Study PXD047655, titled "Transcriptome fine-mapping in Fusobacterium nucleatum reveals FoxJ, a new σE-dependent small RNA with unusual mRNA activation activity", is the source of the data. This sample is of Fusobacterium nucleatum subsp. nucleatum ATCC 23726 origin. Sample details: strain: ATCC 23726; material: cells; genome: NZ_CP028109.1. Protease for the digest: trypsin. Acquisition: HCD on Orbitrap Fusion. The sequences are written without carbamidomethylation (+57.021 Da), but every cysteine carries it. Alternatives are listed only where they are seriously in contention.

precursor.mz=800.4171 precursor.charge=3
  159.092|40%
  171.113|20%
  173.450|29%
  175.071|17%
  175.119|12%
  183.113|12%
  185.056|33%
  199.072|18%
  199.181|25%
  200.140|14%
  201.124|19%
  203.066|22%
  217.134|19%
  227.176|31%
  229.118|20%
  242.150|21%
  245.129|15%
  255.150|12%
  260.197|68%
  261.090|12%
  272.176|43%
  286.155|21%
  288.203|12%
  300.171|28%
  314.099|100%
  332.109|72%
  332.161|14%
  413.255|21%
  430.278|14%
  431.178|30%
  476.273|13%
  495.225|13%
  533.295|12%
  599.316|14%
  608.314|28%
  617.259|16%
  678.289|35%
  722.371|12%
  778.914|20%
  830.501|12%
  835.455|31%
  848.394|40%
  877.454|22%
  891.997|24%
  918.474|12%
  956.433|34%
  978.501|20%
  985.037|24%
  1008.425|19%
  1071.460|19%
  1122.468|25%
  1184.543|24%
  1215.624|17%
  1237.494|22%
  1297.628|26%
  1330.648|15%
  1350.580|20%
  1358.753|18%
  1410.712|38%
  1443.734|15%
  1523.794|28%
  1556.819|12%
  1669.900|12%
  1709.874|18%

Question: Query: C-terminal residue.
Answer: K, that is, lysine.

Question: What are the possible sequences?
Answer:
- DSEVWILLIDERPEEVTDIK, probability 0.99

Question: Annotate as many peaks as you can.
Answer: 260.197 [y2], 476.273 [y4], 1215.624 [y10], 608.314 [y10²⁺], 1330.648 [y11], 1443.734 [y12], 722.371 [y12²⁺], 1556.819 [y13], 778.914 [y13²⁺], 1669.900 [y14], 835.455 [y14²⁺], 891.997 [y15²⁺], 985.037 [y16²⁺], 203.066 [b2], 332.109 [b3], 431.178 [b4], 617.259 [b5], 599.316 [y10-H2O²⁺], 185.056 [b2-H2O], 314.099 [b3-H2O], 175.071 [a2], 183.113 [int. VT-H2O], 199.181 [int. IL-CO], 201.124 [int. VT], 227.176 [int. IL], 229.118 [int. EV], 272.176 [int. WI-CO], 286.155 [int. VW], 300.171 [int. WI], 413.255 [int. WIL], 159.092 [imm(W)]